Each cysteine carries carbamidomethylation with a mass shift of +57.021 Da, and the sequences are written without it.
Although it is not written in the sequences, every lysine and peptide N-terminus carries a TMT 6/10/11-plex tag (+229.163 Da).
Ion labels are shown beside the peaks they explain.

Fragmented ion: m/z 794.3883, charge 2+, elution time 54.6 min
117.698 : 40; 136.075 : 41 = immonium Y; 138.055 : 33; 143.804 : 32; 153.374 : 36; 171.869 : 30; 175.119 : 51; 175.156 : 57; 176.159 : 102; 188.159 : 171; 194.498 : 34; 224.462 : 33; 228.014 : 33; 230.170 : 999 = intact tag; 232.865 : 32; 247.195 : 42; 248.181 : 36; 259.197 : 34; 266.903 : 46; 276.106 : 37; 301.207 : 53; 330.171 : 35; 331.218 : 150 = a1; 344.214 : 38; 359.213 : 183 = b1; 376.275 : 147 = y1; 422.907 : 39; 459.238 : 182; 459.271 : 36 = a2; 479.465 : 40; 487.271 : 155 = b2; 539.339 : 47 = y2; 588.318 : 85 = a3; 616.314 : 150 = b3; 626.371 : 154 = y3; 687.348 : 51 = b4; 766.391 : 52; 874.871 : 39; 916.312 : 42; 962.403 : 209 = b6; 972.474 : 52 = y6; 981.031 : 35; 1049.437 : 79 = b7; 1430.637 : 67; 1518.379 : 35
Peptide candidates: {"EQEACDSYK": 0.99}
Mods: only the fixed ones | Formula: C61[13C]8H108N14[15N]2O24S | Share of listed intensity explained: 62% | Bonds covered: 7 of 8 | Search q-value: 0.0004 | Species: Homo sapiens | Residues whose order the peaks leave open: C5-D6

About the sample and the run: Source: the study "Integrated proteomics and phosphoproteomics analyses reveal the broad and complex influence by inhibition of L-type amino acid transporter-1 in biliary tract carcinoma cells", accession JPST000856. The sample was sourced from Homo sapiens. Sample conditions: strain: KKU-213; material: biliary tract cancer cells; extract: whole proteome. Peptides were produced with trypsin as the protease. Spectrometer: Q Exactive.